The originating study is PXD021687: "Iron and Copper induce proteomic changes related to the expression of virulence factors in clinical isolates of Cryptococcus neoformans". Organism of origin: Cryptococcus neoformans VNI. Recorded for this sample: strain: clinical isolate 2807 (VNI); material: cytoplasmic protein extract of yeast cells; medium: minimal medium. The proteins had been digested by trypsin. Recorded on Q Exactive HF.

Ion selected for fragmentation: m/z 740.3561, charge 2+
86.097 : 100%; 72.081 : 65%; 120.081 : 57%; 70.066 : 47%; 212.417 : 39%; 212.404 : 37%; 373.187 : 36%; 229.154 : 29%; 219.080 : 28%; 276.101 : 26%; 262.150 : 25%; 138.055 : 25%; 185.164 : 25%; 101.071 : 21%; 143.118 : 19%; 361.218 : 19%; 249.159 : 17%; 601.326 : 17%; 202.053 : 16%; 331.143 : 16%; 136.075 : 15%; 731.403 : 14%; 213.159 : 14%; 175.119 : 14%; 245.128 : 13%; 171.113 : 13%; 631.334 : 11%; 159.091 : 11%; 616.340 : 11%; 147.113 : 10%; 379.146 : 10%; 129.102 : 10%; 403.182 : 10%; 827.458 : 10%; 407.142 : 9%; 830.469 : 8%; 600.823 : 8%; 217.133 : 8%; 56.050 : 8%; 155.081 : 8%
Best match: AM[+15.9949]GMGWVQELVSR
Assignment confidence: high
PTMs: oxidation on M2
Elemental formula: C63H102N18O19S2
Monoisotopic mass: 1478.7010 Da
Intensity explained: 41%
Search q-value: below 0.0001
Fragment annotation: 175.12 y1 | 262.15 y2 | 361.22 y3 | 731.40 y6 | 830.47 y7 | 219.08 b2 | 276.10 b3 | 407.14 b4 | 155.08 b2-CH4SO | 379.15 a4 | 72.08 immonium V | 86.10 immonium L/I | 101.07 immonium Q | 159.09 immonium W